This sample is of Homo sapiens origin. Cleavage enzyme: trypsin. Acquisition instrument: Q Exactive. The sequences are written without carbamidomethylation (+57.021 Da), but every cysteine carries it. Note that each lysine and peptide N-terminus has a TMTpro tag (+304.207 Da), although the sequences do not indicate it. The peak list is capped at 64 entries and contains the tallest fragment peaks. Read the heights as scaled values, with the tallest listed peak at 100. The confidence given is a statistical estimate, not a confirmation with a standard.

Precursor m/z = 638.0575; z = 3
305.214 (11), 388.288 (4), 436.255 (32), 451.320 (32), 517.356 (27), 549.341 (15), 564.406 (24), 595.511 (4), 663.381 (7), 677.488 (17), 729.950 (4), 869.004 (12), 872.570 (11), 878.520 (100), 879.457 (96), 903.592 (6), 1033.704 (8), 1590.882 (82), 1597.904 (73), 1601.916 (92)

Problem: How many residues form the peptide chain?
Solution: It has 11 residues.

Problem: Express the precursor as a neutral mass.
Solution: First m/z − 1.00728, then × 3: 1911.151 Da.

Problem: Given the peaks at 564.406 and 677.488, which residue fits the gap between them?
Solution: Difference 113.082, in line with leucine or isoleucine (L/I) (residue mass 113.084).

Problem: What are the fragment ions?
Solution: 451.320 y1 +K, 564.406 y2 +L, 677.488 y3 +I, 1033.704 y6 +LSR, 517.356 y6^2, 436.255 b1 +M, 549.341 b2 +I, 663.381 b3 +N, 879.457 b5 +TD, 903.592 y5-NH3, 729.950 y10-H2O^2, 305.214 intact tag

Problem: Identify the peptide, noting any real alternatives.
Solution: MINTDLSRILK [0.99]